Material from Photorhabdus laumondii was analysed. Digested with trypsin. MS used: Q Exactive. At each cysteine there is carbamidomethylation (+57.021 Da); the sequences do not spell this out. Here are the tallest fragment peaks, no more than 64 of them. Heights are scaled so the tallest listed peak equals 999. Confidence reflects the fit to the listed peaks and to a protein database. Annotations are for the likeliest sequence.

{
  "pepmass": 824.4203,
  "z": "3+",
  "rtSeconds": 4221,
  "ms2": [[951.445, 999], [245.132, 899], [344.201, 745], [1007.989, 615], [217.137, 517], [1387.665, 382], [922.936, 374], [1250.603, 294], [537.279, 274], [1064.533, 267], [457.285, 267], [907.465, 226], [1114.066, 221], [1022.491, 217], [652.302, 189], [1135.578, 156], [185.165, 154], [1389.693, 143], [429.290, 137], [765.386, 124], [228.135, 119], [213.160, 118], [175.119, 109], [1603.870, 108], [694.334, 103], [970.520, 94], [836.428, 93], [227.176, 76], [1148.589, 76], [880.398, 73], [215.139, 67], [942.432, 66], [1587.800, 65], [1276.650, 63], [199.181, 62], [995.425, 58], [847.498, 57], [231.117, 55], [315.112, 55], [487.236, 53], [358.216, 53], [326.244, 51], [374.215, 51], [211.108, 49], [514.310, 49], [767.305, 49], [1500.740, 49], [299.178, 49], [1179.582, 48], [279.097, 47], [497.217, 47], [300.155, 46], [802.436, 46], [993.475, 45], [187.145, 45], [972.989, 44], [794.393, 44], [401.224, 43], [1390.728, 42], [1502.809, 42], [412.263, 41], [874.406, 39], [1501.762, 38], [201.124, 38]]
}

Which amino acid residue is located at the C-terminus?
Arginine, written R.

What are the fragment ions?
175.119 (y1) | 374.215 (y3) | 537.279 (y4) | 652.302 (y5) | 765.386 (y6) | 836.428 (y7) | 907.465 (y8) | 1022.491 (y9) | 1135.578 (y10) | 1250.603 (y11) | 1387.665 (y12) | 694.334 (y12²⁺) | 1500.740 (y13) | 794.393 (y14²⁺) | 874.406 (y15²⁺) | 922.936 (y16²⁺) | 951.445 (y17²⁺) | 1007.989 (y18²⁺) | 1064.533 (y19²⁺) | 1114.066 (y20²⁺) | 1179.582 (y21²⁺) | 245.132 (b2) | 344.201 (b3) | 457.285 (b4) | 942.432 (y17-H2O²⁺) | 217.137 (a2) | 429.290 (a4) | 185.165 (internal-VI-CO) | 199.181 (internal-II-CO) | 201.124 (internal-SI) | 213.160 (internal-VI) | 227.176 (internal-II) | 231.117 (internal-MV) | 279.097 (internal-DY) | 300.155 (internal-IDA) | 315.112 (internal-GPC) | 326.244 (internal-VII) | 1501.762 (y13 M+1)

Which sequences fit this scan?
LMVIIGPCSIHDIDAALDYAQR
Certainty: 99%
Competing matches: none
Further peaks fit a co-eluting peptide: VQQAIDTITLLQMEIEELKEK (3+), giving 228.135 (b2) | 970.520 (b9) | 1148.589 (y9) | 1276.650 (y10) | 1502.809 (y12) | 1603.870 (y13)